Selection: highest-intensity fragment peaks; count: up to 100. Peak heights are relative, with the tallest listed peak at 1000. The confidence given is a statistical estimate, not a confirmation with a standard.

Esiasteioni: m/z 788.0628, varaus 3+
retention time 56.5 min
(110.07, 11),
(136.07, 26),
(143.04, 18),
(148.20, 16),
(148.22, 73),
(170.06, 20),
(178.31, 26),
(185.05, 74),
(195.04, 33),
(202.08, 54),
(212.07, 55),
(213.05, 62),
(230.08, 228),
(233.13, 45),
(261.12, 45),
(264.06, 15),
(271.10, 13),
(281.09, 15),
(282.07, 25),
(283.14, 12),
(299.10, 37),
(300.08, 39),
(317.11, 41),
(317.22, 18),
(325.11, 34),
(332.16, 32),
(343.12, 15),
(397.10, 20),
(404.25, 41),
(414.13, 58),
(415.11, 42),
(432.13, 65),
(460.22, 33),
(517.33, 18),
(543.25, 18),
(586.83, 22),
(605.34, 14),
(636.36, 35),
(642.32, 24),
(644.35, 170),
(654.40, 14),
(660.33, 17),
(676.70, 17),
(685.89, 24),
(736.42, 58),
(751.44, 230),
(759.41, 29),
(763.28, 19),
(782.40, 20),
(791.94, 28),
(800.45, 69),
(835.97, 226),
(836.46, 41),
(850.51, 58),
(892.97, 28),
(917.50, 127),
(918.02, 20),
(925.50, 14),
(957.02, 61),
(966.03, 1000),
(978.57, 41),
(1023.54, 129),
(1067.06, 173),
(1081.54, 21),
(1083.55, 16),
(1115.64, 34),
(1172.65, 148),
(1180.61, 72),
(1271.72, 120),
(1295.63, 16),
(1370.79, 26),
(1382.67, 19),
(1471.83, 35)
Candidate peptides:
  DNSDPYAQTVVGHQVPHLSGLK: near certain, 99%
Molecular formula: C103H160N30O34
Matched intensity: 80%
Backbone bonds with an ion: 18 of 21
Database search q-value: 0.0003
Measured neutral mass: 2361.167 Da
Order not fixed by the main ion series: D1-N2, G20-K22
Interpreted peaks:
m/z 110.07: imm. H
m/z 136.07: imm. Y
m/z 202.08: a2+
m/z 212.07: b2-H2O+
m/z 213.05: b2-NH3+
m/z 230.08: b2+
m/z 233.13: int(PY-CO)
m/z 261.12: int(PY)
m/z 299.10: b3-H2O+
m/z 300.08: b3-NH3+
m/z 317.11: b3+
m/z 317.22: y3+
m/z 332.16: int(PYA)
m/z 404.25: y4+
m/z 414.13: b4-H2O+
m/z 415.11: b4-NH3+
m/z 432.13: b4+
m/z 460.22: int(PYAQ)
m/z 517.33: y5+
m/z 586.83: y11++
m/z 605.34: int(PHLSGL)
m/z 636.36: y12++
m/z 654.40: y6+
m/z 660.33: int(PYAQTV)
m/z 685.89: y13++
m/z 736.42: y14++
m/z 751.44: y7+
m/z 763.28: b7+
m/z 782.40: prec-NH3+++
m/z 791.94: y15-NH3++
m/z 800.45: y15++
m/z 835.97: y16++
m/z 850.51: y8+
m/z 917.50: y17++
m/z 957.02: y18-H2O++
m/z 966.03: y18++
m/z 978.57: y9+
m/z 1023.54: y19++
m/z 1067.06: y20++
m/z 1115.64: y10+
m/z 1172.65: y11+
m/z 1271.72: y12+
m/z 1370.79: y13+
m/z 1471.83: y14+

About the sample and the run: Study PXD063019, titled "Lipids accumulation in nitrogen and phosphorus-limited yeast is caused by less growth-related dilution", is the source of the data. Species listed for the study: Yarrowia lipolytica and Rhodotorula toruloides. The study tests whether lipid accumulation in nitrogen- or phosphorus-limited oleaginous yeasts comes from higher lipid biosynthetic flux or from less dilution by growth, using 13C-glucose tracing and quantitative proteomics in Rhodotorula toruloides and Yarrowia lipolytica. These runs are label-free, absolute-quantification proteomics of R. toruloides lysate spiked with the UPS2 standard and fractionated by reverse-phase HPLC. Sample details: strain: IFO0880; material: cells; method: label-free data-dependent acquisition, Orbitrap Fusion Lumos. Protein cleavage by trypsin. MS/MS fragmentation: HCD.